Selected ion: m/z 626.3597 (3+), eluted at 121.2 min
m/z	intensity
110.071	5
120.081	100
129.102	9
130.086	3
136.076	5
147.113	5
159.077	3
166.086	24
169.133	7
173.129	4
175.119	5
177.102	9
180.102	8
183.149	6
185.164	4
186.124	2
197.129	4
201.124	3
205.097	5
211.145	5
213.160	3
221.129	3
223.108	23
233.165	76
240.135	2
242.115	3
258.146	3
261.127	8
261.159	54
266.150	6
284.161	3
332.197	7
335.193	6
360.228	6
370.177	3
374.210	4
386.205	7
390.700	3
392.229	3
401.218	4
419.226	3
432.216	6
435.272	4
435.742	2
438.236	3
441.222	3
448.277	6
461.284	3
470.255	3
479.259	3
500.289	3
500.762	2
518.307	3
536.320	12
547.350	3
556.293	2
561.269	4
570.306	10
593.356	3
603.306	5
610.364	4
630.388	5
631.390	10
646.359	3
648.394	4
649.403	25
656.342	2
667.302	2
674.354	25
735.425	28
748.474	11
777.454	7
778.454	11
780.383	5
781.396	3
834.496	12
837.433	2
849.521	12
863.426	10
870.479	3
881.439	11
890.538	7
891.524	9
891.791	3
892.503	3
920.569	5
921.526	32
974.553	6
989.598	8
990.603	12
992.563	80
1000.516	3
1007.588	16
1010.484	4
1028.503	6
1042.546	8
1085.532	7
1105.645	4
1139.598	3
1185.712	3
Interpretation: LM[+15.9949]ITGAAPVSATVLTFLR [very high, 99%]
Mods: oxidation on M2 | Elemental formula: C85H145N21O24S | Precursor mass error: +4.3 ppm | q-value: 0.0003 | Source protein: Long-chain-fatty-acid--CoA ligase 1 (Acsl1, P18163) | Observed mass: 1876.057 Da | Order taken from the database: L1-M2, T4-A7, P8-V9, S10-A11, F16-L17
Labelled peaks: {"y1": 175.12, "y3": 435.27, "y4": 536.32, "y5": 649.40, "y6": 748.47, "y7": 849.52, "y9": 1007.59, "b2": 261.13, "b3": 374.21, "b7": 674.35, "b9": 870.48, "y4-H2O": 518.31, "y5-H2O": 631.39, "y11-H2O++": 593.36, "b2-CH4SO": 197.13, "b7-H2O": 656.34, "a7": 646.36, "internal AAP": 240.14, "internal VSA": 258.15, "internal PVS-H2O": 266.15, "internal PVS": 284.16, "imm(F)": 120.08}
Probable co-eluting peptide: LFVLFGAEILK, charge 2, m/z 625.39; its peaks: y1 147.11, b2 261.16, b3 360.23, y7 777.45, y8 890.54, y9 989.60

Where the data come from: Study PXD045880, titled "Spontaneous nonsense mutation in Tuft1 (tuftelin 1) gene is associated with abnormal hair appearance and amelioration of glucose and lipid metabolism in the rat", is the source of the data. Organism of origin: Rattus norvegicus. The enzyme used for digestion was trypsin. Tandem mass spectra were obtained on Orbitrap Exploris 480 by means of HCD fragmentation.